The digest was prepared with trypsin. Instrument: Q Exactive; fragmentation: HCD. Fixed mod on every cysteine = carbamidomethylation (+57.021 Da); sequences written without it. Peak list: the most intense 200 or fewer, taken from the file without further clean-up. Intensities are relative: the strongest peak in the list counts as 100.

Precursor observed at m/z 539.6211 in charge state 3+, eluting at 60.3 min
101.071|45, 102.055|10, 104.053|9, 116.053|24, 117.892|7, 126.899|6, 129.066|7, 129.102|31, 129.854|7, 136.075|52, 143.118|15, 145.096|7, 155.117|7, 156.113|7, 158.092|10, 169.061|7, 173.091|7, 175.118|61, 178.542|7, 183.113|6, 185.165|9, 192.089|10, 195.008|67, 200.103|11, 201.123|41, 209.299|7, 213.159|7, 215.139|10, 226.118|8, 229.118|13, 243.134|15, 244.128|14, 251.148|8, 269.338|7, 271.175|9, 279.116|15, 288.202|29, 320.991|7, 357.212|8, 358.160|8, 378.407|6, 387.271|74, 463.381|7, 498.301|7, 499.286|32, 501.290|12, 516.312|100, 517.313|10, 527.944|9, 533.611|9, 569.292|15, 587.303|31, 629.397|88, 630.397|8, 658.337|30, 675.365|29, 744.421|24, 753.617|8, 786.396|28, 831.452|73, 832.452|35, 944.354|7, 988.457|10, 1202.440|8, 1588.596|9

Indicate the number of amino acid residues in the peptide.
It has 14 residues.

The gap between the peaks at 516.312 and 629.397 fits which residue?
The observed gap, 113.085, agrees with the residue mass of leucine or isoleucine (L/I), 113.084.

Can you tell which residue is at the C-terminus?
Arginine, symbol R.

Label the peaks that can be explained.
y1+ +R	175.118
y2+ +L	288.202
y3+ +V	387.271
y4+ +E	516.312
y5+ +L	629.397
y6+ +D	744.421
y7+ +S	831.452
b2+ +KD	244.128
b3+ +L	357.212
b5+ +ET	587.303
b6+ +A	658.337
b7+ +Q	786.396
b9+ +SD	988.457
y1-NH3+	158.092
y2-NH3+	271.175
y4-H2O+	498.301
y4-NH3+	499.286
b2-H2O+	226.118
b5-H2O+	569.292
precursor-H2O+++	533.611
int(TA-CO)	145.096
int(TA)	173.091
int(VL-CO)	185.165
int(AQ)	200.103
int(DL-CO)	201.123
int(VL)	213.159
int(LE-CO)	215.139
int(DL)	229.118
int(LE)	243.134
int(DLE)	358.160
Q immonium	101.071
E immonium	102.055
y4+ isotope	517.313
y5+ isotope	630.397
y7+ isotope	832.452

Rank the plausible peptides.
KDLETAQSDLEVLR [99%]

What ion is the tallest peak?
Ion: y4+. m/z: 516.312. Corresponds to the last 4 residues (EVLR), charge 1+.

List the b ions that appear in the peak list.
b2, b3, b5, b6, b7 and b9.

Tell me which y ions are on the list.
y1, y2, y3, y4, y5, y6 and y7.

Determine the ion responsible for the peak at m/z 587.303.
The ion at m/z 587.303 is b5+, corresponding to the first 5 residues (KDLET), charge 1+.